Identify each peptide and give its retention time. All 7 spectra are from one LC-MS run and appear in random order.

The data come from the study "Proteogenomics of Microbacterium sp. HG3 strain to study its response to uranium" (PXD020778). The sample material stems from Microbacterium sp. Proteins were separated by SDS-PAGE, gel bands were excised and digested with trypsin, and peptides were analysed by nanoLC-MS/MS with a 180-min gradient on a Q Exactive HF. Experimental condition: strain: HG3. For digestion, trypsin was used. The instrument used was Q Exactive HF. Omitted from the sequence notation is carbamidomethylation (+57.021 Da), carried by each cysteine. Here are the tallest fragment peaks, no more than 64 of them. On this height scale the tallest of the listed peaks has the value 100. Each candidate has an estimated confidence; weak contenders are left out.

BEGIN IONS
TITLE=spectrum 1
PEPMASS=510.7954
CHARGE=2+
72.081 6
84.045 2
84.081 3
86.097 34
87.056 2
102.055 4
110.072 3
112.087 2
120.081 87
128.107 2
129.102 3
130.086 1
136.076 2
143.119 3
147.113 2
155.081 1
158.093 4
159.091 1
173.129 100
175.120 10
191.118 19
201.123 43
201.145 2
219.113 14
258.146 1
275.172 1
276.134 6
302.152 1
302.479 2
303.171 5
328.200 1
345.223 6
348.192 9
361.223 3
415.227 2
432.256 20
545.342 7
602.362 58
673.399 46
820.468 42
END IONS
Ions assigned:
175.120  y1 +R
345.223  y3 +GL
432.256  y4 +S
545.342  y5 +I
602.362  y6 +G
673.399  y7 +A
820.468  y8 +F
201.123  b2 +SL
348.192  b3 +F
158.093  y1-NH3
328.200  y3-NH3
415.227  y4-NH3
173.129  a2
191.118  internal FA-CO
219.113  internal FA
258.146  internal GIS
276.134  internal FAG
86.097  imm(L/I)
112.087  imm(R-NH3)
120.081  imm(F)
ID: SLFAGISGLR
Match probability: 99%
Eluted at 73.9 min

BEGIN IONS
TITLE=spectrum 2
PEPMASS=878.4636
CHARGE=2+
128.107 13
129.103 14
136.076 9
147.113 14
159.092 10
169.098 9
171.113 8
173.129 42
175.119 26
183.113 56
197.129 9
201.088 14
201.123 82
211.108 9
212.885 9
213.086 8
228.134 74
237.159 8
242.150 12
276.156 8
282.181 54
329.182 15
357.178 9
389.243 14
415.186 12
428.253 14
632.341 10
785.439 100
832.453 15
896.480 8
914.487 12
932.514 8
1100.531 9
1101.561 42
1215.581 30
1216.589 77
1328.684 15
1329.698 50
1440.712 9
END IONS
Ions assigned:
147.113  y1 +K
276.156  y2 +E
389.243  y3 +L
785.439  y7
914.487  y8 +E
1215.581  y10 +DW
1328.684  y11 +L
201.123  b2 +VT
428.253  b4 +VQ
129.103  y1-H2O
896.480  y8-H2O
183.113  b2-H2O
282.181  b3-H2O
173.129  a2
171.113  internal GL
228.134  internal VQ
242.150  internal QL
329.182  internal TVQ
357.178  internal QLD
159.092  imm(W)
ID: VTVQLDWEPEGLLEK
Match probability: 99%
Eluted at 94.2 min

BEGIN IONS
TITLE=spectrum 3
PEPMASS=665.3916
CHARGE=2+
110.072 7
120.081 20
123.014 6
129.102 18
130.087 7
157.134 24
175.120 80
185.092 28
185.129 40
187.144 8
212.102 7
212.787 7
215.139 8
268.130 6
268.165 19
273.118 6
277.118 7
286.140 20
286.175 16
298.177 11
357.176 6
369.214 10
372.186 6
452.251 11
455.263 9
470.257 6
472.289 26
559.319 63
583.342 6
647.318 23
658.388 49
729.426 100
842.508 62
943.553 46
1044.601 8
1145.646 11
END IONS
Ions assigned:
175.120  y1 +R
472.289  y4 +PSL
559.319  y5 +S
658.388  y6 +V
729.426  y7 +A
842.508  y8 +L
943.553  y9 +T
1044.601  y10 +T
1145.646  y11 +T
185.129  b2 +LA
286.175  b3 +T
455.263  y4-NH3
268.165  b3-H2O
369.214  b4-H2O
470.257  b5-H2O
583.342  b6-H2O
157.134  a2
185.092  internal SP
187.144  internal TL-CO
215.139  internal TL
298.177  internal PSL
ID: LATTTLAVSPSLR
Match probability: 99%
Eluted at 53.4 min

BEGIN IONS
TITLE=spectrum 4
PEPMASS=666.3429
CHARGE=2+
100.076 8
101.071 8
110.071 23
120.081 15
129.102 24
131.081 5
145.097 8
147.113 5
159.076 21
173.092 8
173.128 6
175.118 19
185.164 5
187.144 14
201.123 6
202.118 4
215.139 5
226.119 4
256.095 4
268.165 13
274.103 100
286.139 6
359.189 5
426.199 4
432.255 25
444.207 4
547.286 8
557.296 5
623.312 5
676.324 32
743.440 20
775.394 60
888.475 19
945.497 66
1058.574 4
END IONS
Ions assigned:
175.118  y1 +R
432.255  y4 +GTV
547.286  y5 +D
676.324  y6 +E
775.394  y7 +V
888.475  y8 +L
945.497  y9 +G
1058.574  y10 +L
159.076  b2 +TG
274.103  b3 +D
444.207  b5 +LG
557.296  b6 +L
256.095  b3-H2O
426.199  b5-H2O
131.081  a2
173.128  internal TV-CO
201.123  internal TV
286.139  internal GDL
ID: TGDLGLVEDGTVR
Match probability: 99%
Eluted at 50.2 min

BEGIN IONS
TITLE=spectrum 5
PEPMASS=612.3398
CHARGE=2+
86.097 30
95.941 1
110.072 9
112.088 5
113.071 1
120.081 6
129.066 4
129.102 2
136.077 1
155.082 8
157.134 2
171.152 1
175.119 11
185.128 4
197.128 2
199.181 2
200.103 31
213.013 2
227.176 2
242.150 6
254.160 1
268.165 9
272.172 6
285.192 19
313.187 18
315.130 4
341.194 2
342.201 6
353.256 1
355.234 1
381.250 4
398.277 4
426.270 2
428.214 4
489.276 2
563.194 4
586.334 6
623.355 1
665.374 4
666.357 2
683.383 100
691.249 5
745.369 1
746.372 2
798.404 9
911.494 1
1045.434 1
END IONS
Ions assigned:
175.119  y1 +R
489.276  y5
586.334  y6 +P
683.383  y7 +P
798.404  y8 +D
911.494  y9 +L
129.066  b2 +AG
200.103  b3 +A
313.187  b4 +L
426.270  b5 +L
665.374  y7-H2O
666.357  y7-NH3
285.192  a4
398.277  a5
155.082  internal PG
157.134  internal AL-CO
185.128  internal AL
199.181  internal LL-CO
227.176  internal LL
242.150  internal GAL
342.201  internal LLD
355.234  internal GALL
86.097  imm(L/I)
112.088  imm(R-NH3)
ID: AGALLDPPGVTGR
Match probability: 99%
Eluted at 48.9 min

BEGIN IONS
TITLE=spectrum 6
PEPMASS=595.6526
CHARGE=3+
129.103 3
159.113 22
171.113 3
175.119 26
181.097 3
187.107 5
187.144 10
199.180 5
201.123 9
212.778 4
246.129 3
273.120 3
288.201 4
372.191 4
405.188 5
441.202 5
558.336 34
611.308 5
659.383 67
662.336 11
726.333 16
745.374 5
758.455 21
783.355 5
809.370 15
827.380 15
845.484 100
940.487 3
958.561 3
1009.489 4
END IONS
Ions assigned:
175.119  y1 +R
288.201  y2 +L
558.336  y5 +GNV
659.383  y6 +T
758.455  y7 +V
845.484  y8 +S
958.561  y9 +I
441.202  b3 +M[Oxidation]RH
611.308  b5 +GL
726.333  b6 +D
827.380  b7 +T
662.336  b6-CH4SO
809.370  b7-H2O
405.188  b7-H2O²⁺
1009.489  b9-H2O
159.113  internal SV-CO
171.113  internal GL
187.107  internal SV
201.123  internal IS
273.120  internal TGN
ID: M[Oxidation]RHGLDTISVTGNVLR
Match probability: 98%
Eluted at 40.3 min

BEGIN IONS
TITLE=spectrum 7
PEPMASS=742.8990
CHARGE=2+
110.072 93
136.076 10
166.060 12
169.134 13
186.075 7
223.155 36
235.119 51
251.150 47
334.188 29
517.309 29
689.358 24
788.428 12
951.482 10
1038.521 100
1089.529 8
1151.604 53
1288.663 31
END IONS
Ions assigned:
517.309  y5
689.358  y7 +GD
788.428  y8 +V
951.482  y9 +Y
1038.521  y10 +S
1151.604  y11 +L
1288.663  y12 +H
334.188  b3 +VPH
169.134  a2
223.155  internal HL-CO
235.119  internal PH
251.150  internal HL
110.072  imm(H)
136.076  imm(Y)
ID: VPHLSYVGDATIGR
Match probability: 99%
Eluted at 44.5 min